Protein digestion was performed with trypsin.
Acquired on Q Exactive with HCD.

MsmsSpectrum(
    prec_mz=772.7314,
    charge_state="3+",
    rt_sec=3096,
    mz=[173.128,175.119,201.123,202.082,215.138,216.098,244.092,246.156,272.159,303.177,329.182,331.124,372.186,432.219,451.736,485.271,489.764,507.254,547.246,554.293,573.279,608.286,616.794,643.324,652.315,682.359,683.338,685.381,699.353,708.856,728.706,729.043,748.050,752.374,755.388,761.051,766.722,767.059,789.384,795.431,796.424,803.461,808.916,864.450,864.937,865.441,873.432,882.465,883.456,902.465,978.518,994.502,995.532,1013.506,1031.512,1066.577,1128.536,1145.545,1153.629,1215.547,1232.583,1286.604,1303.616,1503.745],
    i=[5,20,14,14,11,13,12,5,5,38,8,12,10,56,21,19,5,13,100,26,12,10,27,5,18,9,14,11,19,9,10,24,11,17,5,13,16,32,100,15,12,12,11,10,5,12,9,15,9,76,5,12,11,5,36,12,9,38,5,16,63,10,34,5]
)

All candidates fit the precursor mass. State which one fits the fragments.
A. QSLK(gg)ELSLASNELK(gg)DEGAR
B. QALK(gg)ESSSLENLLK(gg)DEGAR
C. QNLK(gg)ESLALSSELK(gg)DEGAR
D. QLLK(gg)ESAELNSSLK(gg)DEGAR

Which one? A, QSLK(gg)ELSLASNELK(gg)DEGAR. Match counts for b and y ions: 23 for A, 8 for B, 9 for C and 11 for D.

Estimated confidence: high
Ion assignments: 173.128 internal-SL-CO, 175.119 y1, 201.123 internal-SL, 202.082 internal-SN, 216.098 b2, 244.092 internal-NE, 246.156 y2, 272.159 internal-SLA, 303.177 y3, 329.182 b3, 331.124 internal-SNE, 372.186 internal-K(gg)E, 432.219 y4, 451.736 y7++, 485.271 internal-LK(gg)E, 507.254 y8-H2O++, 547.246 y5, 554.293 b4-NH3, 573.279 y9++, 608.286 y10-NH3++, 616.794 y10++, 652.315 y11++, 683.338 b5-NH3, 699.353 b12-NH3++, 708.856 y12++, 752.374 y13++, 766.722 parent-H2O+++, 767.059 parent-NH3+++, 789.384 y6, 795.431 b6-H2O, 796.424 b6-NH3, 808.916 y14++, 873.432 y15++, 882.465 b7-H2O, 883.456 b7-NH3, 902.465 y7, 994.502 y16++, 1013.506 y8-H2O, 1031.512 y8, 1066.577 b9-H2O, 1128.536 y9-NH3, 1145.545 y9, 1153.629 b10-H2O, 1215.547 y10-NH3, 1232.583 y10, 1286.604 y11-NH3, 1303.616 y11, 1503.745 y13